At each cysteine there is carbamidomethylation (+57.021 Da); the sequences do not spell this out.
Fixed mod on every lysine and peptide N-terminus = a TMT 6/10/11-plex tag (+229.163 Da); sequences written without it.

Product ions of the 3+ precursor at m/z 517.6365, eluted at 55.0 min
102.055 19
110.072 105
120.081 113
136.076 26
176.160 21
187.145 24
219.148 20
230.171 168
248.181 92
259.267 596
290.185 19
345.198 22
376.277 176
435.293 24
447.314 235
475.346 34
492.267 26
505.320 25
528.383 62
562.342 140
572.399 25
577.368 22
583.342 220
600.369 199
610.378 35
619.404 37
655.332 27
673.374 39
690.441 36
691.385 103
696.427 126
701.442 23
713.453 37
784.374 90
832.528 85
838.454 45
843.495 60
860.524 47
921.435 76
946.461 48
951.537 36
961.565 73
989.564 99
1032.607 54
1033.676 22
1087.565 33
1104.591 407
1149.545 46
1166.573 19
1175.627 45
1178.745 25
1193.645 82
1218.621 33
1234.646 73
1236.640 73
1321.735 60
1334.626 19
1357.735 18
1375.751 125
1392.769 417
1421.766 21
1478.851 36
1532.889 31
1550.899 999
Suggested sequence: VRDLFEN[Deamidated]AK
How sure: almost certain, 99%
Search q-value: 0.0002
Observed mass: 1549.888 Da
Identified fragments: 102.055: E immonium, 120.081: F immonium, 230.171: intact tag, 376.277: y1, 447.314: y2, 562.342: y3, 583.342: b3-NH3, 600.369: b3, 673.374: y4-H2O, 691.385: y4, 696.427: b4-NH3, 713.453: b4, 832.528: a5, 838.454: y5, 843.495: b5-NH3, 860.524: b5, 951.537: y6, 961.565: a6, 989.564: b6, 1087.565: b7-NH3, 1104.591: b7, 1175.627: b8, 1550.899: precursor

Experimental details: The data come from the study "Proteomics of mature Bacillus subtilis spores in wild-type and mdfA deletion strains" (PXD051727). The sample under study is from Bacillus subtilis PY79. Sample details: strain: PY79; material: mature spores; extract: high pH reversed-phase peptide fraction; fraction: 4. The proteins had been digested by trypsin. Mass spectrometer used: Orbitrap Fusion.